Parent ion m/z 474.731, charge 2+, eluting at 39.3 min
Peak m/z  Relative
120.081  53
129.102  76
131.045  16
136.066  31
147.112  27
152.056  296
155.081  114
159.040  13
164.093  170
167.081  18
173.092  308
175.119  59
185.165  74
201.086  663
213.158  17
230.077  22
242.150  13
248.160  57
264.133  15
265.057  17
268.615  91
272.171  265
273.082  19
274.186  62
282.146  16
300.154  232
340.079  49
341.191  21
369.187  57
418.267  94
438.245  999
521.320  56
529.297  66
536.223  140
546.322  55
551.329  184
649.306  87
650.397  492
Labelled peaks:
- y1 +R, 175.119
- y2 +P, 272.171
- y4 +PS(+79.97), 536.223
- y4^2, 268.615
- y5 +L, 649.306
- b2 +AE, 201.086
- b3 +V, 300.154
- y3-H3PO4, 341.191
- y4-H3PO4, 438.245
- y5-H3PO4, 551.329
- y6-H3PO4, 650.397
- b3-H2O, 282.146
- a2, 173.092
- int. VL-CO, 185.165
- int. VL, 213.158
- int. PS(+79.97), 265.057
Candidate: AEVLPS(+79.97)PR
Reliability: confident, 99%
Next best: none
Mods: phosphorylation on S6
Formula: C38H66N11O15P
Theoretical neutral mass: 947.4477 Da
Intensity explained: 73%
Source protein: DNA topoisomerase 2-alpha (TOP2A, P11388)
Residues: 1208-1215
Species: Homo sapiens
Observed mass: 947.447 Da
Residues whose order the peaks leave open: A1-E2, P5-S6

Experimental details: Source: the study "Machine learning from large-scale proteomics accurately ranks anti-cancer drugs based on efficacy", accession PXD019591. Sample: Homo sapiens. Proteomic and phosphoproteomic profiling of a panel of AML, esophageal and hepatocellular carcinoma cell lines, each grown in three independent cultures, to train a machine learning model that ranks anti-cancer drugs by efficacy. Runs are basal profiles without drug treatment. The digestion used trypsin. These spectra were measured on Q Exactive Plus.